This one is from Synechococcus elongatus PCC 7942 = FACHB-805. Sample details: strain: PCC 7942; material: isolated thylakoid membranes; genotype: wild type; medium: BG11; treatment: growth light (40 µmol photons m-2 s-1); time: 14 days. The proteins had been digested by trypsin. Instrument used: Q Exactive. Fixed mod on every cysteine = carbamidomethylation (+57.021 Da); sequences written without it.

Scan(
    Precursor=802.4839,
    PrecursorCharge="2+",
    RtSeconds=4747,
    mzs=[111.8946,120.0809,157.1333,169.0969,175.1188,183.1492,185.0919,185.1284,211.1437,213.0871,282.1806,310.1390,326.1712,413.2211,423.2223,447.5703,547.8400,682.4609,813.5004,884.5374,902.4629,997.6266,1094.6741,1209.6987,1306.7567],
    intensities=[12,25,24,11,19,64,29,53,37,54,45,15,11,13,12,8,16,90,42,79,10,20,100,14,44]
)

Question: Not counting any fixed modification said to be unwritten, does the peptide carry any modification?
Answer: The answer is no.

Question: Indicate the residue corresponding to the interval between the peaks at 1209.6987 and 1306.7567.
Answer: Delta = 97.0580; match: proline (P) (residue mass 97.0528).

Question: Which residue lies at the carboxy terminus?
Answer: R, arginine.

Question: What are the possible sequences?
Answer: LAIPDPIAMPALLLR 0.99

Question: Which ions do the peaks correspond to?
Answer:
- 175.1188: y1
- 682.4609: y6
- 813.5004: y7
- 884.5374: y8
- 997.6266: y9
- 1094.6741: y10
- 547.8400: y10 2+
- 1209.6987: y11
- 1306.7567: y12
- 185.1284: b2
- 157.1333: a2
- 169.0969: PA internal
- 183.1492: IP-CO internal
- 185.0919: PD-CO internal
- 211.1437: IP internal
- 213.0871: PD internal
- 282.1806: AIP internal
- 310.1390: PDP internal
- 326.1712: IPD internal
- 413.2211: PIAM internal
- 423.2223: IPDP internal